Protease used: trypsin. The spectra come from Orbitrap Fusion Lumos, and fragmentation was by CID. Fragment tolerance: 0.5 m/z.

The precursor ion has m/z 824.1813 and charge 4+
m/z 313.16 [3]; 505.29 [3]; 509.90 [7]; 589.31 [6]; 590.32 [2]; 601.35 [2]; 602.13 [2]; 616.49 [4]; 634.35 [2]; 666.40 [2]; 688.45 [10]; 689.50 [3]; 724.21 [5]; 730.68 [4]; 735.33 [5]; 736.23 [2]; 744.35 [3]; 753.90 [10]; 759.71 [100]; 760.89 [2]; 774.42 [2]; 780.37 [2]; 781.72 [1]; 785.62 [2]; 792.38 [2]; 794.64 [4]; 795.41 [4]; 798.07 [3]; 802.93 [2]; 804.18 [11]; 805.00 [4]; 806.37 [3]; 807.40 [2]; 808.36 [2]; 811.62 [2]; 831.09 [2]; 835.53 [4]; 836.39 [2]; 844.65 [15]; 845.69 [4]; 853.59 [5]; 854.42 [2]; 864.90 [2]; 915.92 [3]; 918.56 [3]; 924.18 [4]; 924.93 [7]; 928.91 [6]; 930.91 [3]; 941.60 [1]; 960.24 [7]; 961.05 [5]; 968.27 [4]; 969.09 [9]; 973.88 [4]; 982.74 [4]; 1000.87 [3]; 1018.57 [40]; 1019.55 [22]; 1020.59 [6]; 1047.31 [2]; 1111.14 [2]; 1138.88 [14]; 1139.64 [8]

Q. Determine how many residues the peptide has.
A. A total of 23 residues.

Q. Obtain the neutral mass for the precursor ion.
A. It is 3292.696 Da, since (m/z − 1.00728) × 4 gives that value.

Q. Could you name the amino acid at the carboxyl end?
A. Lysine, symbol K.

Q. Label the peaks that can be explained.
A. 505.29: y2 +EK(tmt), 735.33: y4 +TE, 1018.57: y7 +PSV, 688.45: y8++ +K(tmt), 804.18: y10++ +C(cam)A, 853.59: y11++ +V, 982.74: y13++ +EE, 960.24: b15++, 1138.88: b16++ +K(tmt), 759.71: b16+++, 844.65: b13++ or y11-H2O++, 736.23: y4 M+1, 1019.55: y7 M+1

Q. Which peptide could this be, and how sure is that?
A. SK(tmt)EDGEVVQEEEVC(cam)AK(tmt)PSVTEEK(tmt) (99%)

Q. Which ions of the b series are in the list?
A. b15 and b16.